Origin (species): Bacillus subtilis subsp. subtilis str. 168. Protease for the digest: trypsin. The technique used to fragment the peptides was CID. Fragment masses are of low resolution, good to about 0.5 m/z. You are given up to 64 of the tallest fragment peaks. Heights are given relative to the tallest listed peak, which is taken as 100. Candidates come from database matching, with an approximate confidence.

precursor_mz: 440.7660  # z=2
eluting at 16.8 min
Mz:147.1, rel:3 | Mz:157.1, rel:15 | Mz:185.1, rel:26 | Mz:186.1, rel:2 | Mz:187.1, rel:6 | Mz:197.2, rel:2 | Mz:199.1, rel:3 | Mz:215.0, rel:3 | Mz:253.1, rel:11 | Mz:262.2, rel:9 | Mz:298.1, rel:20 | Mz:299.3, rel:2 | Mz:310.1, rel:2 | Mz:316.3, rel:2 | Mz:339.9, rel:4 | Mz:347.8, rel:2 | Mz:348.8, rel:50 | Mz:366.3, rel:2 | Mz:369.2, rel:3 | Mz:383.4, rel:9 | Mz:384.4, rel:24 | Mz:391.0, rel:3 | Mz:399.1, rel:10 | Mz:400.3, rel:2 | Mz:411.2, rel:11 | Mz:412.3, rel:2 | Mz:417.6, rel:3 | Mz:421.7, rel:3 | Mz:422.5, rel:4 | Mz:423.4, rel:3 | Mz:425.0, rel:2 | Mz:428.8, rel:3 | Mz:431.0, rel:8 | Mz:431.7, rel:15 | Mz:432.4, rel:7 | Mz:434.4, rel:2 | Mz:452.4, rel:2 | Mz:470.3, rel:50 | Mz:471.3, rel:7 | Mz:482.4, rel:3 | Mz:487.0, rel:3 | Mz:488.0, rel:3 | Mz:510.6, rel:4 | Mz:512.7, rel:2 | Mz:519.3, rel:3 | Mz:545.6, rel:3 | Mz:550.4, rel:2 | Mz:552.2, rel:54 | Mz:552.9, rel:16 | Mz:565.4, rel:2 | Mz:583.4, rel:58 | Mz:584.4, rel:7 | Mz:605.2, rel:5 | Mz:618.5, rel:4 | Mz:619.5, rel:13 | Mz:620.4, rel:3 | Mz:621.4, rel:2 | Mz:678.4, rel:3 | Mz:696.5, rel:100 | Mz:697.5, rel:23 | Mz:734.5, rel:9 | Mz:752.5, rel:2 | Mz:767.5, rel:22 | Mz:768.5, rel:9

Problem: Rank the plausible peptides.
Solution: IALIAHDK - 0.99

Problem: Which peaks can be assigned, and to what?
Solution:
147.1	y1
157.1	a2
185.1	b2
262.2	y2
298.1	b3
348.8	y6++
383.4	a4
384.4	y7++
399.1	y3
400.3	y3 M+1
431.7	precursor-H2O++
470.3	y4
471.3	y4 M+1
482.4	b5
583.4	y5
584.4	y5 M+1
619.5	b6
620.4	b6 M+1
678.4	y6-H2O
696.5	y6
697.5	y6 M+1
734.5	b7
767.5	y7
768.5	y7 M+1

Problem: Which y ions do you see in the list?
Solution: y1, y2, y3, y4, y5, y6 and y7.